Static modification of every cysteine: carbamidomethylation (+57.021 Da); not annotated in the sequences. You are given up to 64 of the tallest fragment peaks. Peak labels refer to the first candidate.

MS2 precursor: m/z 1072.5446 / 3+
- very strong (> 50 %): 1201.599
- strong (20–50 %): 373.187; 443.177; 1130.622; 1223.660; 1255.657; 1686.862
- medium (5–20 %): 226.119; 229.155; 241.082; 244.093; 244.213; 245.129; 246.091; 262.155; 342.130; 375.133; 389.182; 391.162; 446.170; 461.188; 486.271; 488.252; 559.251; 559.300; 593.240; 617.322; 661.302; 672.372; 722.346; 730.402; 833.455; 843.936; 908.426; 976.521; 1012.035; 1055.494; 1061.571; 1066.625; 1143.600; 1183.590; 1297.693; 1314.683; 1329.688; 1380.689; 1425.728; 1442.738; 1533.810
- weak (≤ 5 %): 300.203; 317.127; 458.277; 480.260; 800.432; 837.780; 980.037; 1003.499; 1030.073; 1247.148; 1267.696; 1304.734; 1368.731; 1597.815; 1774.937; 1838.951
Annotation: b5 (559.251); y7 (833.455); y17 2+ (976.521); y18-CH4SO 2+ (980.037); y18 2+ (1012.035); y19 2+ (1061.571); y10-CH4SO (1066.625); y10 (1130.622); b21-NH3 2+ (1183.590); y22-CH4SO 2+ (1223.660); y22-NH3 2+ (1247.148); y22 2+ (1255.657); y11 (1267.696); y12-CH4SO (1304.734); y12 (1368.731); y14-CH4SO (1533.810); y14 (1597.815); y16-CH4SO (1774.937); y16 (1838.951)
Best hit: IAMNEFPQYVAIQLNDTHPTVGVLELM(+15.99)R, probability 90%
Modified residues: oxidation on M27 | Chemical formula: C143H227N37O43S2 | Calculated mass: 3214.6155 Da | Share of listed intensity explained: 25% | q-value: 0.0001 | Protein match: Alpha-1,4 glucan phosphorylase (EHI_096830, C4LWJ2) | Location: 356-383 | Protein's organism: Entamoeba histolytica | Order taken from the database: I1-E5, P7-Y9, Q13-L14, N15-D16, P19-V21, G22-R28

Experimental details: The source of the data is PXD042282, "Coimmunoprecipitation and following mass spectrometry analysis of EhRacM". Biological source: Entamoeba histolytica HM-1:IMSS. Peptides were produced with trypsin as the protease. Which instrument? Orbitrap Fusion Lumos.